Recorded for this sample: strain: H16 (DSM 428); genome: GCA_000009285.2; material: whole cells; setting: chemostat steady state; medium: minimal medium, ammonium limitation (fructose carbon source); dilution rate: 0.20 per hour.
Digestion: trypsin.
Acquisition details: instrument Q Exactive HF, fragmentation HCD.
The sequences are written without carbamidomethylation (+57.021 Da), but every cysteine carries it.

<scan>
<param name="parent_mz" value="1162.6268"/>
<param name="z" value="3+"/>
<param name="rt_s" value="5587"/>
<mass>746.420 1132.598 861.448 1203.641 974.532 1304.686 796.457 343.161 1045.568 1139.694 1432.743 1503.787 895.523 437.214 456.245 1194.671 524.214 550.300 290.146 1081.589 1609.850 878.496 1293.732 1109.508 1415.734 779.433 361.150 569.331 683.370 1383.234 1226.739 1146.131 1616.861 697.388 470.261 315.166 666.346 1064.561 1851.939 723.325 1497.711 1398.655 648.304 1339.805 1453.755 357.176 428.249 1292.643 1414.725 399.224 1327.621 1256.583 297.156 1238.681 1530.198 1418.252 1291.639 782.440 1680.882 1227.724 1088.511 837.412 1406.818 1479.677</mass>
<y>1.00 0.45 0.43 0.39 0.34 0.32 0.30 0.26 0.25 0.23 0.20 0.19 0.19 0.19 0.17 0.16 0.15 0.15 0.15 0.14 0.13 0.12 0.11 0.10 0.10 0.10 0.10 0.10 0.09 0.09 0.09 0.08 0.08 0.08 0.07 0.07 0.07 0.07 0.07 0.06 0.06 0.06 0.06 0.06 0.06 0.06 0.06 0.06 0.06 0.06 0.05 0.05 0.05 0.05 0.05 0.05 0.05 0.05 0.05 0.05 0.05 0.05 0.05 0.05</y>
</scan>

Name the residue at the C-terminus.
The residue is arginine (R).

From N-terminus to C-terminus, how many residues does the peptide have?
Residues: 32.

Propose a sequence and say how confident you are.
  VDQIINLVGELVITQSM[Oxidation]LAQTASALDPVLFDR, secure, 99%

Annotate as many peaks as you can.
290.146 (y2); 315.166 (a3); 343.161 (b3); 357.176 (internal-DQI); 399.224 (internal-LVGE); 428.249 (a4); 437.214 (y3); 456.245 (b4); 470.261 (internal-DQII); 550.300 (y4); 569.331 (b5); 666.346 (b6-NH3); 683.370 (b6); 746.420 (y6); 779.433 (b7-NH3); 796.457 (b7); 861.448 (y7); 878.496 (b8-NH3); 895.523 (b8); 974.532 (y8); 1045.568 (y9); 1064.561 (b10-NH3); 1081.589 (b10); 1132.598 (y10); 1194.671 (b11); 1203.641 (y11); 1293.732 (b12); 1304.686 (y12); 1406.818 (b13); 1414.725 (y13-H2O); 1432.743 (y13); 1503.787 (y14); 1616.861 (y15)

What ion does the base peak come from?
m/z: 746.420 | Ion: y6 | Description: the last 6 residues (PVLFDR), charge 1+